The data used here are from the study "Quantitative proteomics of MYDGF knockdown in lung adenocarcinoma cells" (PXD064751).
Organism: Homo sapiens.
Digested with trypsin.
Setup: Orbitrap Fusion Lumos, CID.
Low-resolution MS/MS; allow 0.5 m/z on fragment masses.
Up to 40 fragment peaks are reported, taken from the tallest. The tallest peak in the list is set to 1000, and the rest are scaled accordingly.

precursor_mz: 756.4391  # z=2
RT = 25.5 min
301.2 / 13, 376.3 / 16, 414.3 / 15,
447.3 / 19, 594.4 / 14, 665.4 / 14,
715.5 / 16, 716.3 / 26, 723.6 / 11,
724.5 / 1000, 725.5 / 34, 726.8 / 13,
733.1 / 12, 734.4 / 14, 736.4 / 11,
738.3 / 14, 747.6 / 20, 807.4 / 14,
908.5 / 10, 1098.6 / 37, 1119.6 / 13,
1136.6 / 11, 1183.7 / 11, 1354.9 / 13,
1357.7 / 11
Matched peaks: 376.3 is y1 +K(tmt), 447.3 is y2 +A, 594.4 is y3 +F, 665.4 is y4 +A, 1136.6 is b9, 301.2 is a1
Possible peptides:
#1 (tmt)-VQM(ox)TAAAFAK(tmt) (fairly confident, 90%)
Mods: a TMT 6/10/11-plex tag on the N-terminus, oxidation on M3 and a TMT 6/10/11-plex tag on K10
Calculated monoisotopic mass: 1510.8583 Da
Explained intensity: 6%
Backbone bonds with an ion: 4 of 9
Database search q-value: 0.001
Residues the ladder does not order: V1-A6